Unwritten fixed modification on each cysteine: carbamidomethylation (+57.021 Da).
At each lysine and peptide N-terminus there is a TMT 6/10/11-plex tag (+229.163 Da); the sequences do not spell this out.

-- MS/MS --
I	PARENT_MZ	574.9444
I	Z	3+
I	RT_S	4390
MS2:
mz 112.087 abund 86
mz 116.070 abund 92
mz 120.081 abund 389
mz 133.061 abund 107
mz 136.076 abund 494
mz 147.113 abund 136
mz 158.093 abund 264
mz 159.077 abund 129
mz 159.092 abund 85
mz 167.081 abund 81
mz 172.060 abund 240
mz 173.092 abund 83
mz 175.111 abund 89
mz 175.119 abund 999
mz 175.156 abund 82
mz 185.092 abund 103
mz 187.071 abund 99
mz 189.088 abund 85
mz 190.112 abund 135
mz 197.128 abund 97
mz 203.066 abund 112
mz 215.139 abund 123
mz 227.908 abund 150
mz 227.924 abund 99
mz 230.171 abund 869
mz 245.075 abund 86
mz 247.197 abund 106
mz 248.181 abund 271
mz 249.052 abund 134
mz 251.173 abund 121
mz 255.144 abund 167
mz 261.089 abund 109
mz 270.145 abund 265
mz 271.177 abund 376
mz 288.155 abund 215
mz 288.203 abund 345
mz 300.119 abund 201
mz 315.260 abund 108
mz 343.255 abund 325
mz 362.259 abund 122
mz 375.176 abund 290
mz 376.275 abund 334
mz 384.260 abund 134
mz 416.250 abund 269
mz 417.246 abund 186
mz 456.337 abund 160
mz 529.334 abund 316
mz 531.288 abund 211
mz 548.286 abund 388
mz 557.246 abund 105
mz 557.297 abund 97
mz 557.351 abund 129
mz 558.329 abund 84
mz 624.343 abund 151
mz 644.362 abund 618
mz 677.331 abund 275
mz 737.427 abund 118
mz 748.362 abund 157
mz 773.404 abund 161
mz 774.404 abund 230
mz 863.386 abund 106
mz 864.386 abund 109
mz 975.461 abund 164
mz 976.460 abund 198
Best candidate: WLDESDAEMELR
Est. probability: 99%
Alternatives: none in contention
Modifications: only the fixed ones
Elemental formula: C71[13C]4H116N17[15N]O26S
Monoisotopic mass: 1721.8133 Da
Explained intensity: 45%
Organism: Homo sapiens
Peak assignments:
- 175.119: y1
- 288.203: y2
- 417.246: y3
- 548.286: y4
- 677.331: y5
- 748.362: y6
- 863.386: y7
- 416.250: b1
- 529.334: b2
- 644.362: b3
- 773.404: b4
- 975.461: b6
- 158.093: y1-NH3
- 271.177: y2-NH3
- 112.087: imm R-NH3
- 159.092: imm W
- 230.171: cleaved tag
- 864.386: y7 isotope
- 976.460: b6 isotope

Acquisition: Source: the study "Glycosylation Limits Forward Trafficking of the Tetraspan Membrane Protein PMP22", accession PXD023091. organism=Homo sapiens. Sample conditions: strain: HEK293; material: cell lysate; treatment: anti-myc co-immunoprecipitation (PMP22 bait); extract: anti-myc immunoprecipitate; method: TMT 6-plex, MudPIT LC-MS/MS. Cleavage enzyme: trypsin. Tandem mass spectra were obtained by HCD.